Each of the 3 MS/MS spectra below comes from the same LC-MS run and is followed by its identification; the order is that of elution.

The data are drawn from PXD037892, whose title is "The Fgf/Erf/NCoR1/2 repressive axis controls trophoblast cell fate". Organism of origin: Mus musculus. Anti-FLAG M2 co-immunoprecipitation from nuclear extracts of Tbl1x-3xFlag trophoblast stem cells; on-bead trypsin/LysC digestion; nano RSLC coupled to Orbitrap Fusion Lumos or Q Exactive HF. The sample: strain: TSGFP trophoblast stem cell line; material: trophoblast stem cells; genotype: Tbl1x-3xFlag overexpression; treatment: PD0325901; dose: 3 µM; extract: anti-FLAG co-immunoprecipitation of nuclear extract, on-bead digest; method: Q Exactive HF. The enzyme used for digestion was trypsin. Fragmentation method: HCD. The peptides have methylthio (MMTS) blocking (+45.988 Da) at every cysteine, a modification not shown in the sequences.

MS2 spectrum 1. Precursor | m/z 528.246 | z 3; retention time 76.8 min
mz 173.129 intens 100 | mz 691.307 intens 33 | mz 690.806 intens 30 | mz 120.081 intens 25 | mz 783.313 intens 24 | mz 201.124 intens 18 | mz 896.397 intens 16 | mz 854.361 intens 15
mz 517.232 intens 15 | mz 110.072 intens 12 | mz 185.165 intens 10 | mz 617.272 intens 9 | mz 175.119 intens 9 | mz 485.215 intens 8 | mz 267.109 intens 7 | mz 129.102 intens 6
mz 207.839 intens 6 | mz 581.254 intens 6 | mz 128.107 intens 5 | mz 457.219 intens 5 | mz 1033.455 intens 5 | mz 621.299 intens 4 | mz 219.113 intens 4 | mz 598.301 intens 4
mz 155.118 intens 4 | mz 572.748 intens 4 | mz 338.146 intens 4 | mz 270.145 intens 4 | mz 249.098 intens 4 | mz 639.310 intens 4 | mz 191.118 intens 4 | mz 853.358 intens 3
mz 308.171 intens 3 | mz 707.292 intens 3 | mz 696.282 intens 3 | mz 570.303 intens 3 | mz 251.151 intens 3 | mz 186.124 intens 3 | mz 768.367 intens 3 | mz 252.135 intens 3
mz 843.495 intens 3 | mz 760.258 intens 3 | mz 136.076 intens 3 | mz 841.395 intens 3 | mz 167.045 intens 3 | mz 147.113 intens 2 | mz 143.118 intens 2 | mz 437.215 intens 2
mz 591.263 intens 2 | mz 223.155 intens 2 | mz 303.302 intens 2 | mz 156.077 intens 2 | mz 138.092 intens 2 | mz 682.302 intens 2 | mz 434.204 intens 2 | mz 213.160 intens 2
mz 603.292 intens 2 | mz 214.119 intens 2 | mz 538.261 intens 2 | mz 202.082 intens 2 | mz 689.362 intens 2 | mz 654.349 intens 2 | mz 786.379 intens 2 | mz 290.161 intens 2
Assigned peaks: {"110.072": "imm H", "120.081": "imm F", "173.129": "a2", "175.119": "y1", "191.118": "internal FA-CO", "201.124": "b2", "219.113": "internal FA", "223.155": "internal HI-CO", "249.098": "internal EH-H2O", "251.151": "internal HI", "267.109": "internal EH", "338.146": "internal AEH", "434.204": "y3-H2O", "485.215": "internal FAEH", "517.232": "y8++", "572.748": "y9-H2O++", "581.254": "y4", "617.272": "y10++", "690.806": "y11++", "691.307": "y11++ isotope", "696.282": "y5", "783.313": "y6", "896.397": "y7", "1033.455": "y8"}
Possible sequences:
- TVFAEHISDECKR selected as M+2 (confident, 99%)
Molecular formula: C66H105N19O22S2
Theoretical neutral mass: 1579.7123 Da

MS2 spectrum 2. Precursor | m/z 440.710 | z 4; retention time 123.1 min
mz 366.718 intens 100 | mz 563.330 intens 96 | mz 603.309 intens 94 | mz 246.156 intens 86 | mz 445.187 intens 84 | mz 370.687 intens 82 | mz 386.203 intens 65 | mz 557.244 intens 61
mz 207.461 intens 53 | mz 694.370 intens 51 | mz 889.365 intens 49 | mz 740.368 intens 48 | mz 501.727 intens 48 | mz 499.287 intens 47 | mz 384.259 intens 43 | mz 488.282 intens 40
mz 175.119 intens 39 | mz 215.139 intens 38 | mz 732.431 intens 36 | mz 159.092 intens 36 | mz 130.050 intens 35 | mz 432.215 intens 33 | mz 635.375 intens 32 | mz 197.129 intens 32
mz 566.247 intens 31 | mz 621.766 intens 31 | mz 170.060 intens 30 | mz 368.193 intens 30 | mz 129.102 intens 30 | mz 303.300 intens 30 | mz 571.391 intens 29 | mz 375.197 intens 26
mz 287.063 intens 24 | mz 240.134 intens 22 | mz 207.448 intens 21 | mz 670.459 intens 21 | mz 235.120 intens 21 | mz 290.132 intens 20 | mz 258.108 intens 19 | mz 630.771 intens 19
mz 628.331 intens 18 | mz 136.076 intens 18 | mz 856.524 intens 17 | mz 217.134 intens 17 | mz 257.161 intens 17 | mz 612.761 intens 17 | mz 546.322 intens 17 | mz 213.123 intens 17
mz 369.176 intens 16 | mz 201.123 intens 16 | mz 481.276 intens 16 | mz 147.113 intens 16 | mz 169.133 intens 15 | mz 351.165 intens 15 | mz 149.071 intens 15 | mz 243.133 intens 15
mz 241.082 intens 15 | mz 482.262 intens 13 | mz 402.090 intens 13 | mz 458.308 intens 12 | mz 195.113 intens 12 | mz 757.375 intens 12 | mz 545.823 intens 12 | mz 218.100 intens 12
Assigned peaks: {"175.119": "y1", "215.139": "internal EL-CO", "240.134": "b2-NH3", "243.133": "internal EL", "246.156": "y2", "257.161": "b2", "258.108": "internal QE", "287.063": "internal CH", "368.193": "b3-H2O", "369.176": "b3-NH3", "370.687": "y6++", "375.197": "y3", "386.203": "b3", "402.090": "internal CHD", "445.187": "y7++", "481.276": "b4-H2O", "482.262": "b4-NH3", "488.282": "y4", "499.287": "b4", "501.727": "y8++", "557.244": "y9-H2O++", "566.247": "y9++", "603.309": "y5", "621.766": "y10-H2O++", "628.331": "b5", "630.771": "y10++", "740.368": "y6", "757.375": "b6", "889.365": "y7"}
Possible sequences:
- KQELEEICHDLEAR selected as M+1 (confident, 99%)
Molecular formula: C72H119N21O26S2
Theoretical neutral mass: 1757.8077 Da

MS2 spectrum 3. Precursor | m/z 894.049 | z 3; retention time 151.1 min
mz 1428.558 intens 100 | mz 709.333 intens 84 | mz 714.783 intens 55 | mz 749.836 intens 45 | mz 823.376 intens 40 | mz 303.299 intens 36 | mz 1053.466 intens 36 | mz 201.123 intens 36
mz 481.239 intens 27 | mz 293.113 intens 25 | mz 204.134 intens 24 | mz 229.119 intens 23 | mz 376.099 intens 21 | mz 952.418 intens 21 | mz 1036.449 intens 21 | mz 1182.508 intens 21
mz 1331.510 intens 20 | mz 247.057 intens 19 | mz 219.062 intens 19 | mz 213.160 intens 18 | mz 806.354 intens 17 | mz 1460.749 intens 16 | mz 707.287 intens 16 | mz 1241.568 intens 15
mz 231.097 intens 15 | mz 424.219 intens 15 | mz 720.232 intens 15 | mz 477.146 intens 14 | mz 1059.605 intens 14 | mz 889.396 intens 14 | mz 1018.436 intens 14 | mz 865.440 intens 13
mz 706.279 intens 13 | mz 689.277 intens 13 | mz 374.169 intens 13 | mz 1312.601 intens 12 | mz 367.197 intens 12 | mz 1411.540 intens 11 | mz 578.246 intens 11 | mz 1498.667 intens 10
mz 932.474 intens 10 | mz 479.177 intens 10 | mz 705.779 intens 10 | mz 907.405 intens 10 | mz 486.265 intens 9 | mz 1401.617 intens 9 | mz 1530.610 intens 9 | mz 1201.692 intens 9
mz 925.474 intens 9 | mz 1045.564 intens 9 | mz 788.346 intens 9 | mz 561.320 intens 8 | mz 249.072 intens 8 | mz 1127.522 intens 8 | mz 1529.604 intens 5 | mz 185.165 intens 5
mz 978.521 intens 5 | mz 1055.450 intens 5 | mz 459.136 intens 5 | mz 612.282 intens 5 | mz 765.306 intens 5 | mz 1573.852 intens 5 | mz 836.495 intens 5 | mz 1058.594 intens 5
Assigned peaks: {"201.123": "a2", "204.134": "y2", "219.062": "internal PC-CO", "229.119": "b2", "231.097": "internal TE", "247.057": "internal PC", "293.113": "internal YE", "367.197": "y3", "374.169": "b3-H2O", "376.099": "internal PCE", "424.219": "y4", "477.146": "internal TPCE", "479.177": "internal YEGE", "481.239": "y5", "578.246": "b5", "612.282": "y6", "689.277": "b6-H2O", "705.779": "y13-H2O++", "706.279": "y13-H2O++ isotope", "707.287": "b6", "709.333": "y7", "714.783": "y13++", "720.232": "internal PCETEN", "765.306": "y14++", "788.346": "b7-H2O", "806.354": "b7", "823.376": "y8", "889.396": "b8-H2O", "907.405": "b8", "952.418": "y9", "1018.436": "b9-H2O", "1036.449": "b9", "1053.466": "y10", "1182.508": "y11", "1331.510": "y12", "1411.540": "y13-NH3", "1428.558": "y13", "1529.604": "y14", "1530.610": "y14 isotope"}
Possible sequences:
- EVYEGEVTELTPCETENPMGGYGK selected as M+2 (confident, 99%)
Molecular formula: C113H172N26O43S3
Theoretical neutral mass: 2677.1234 Da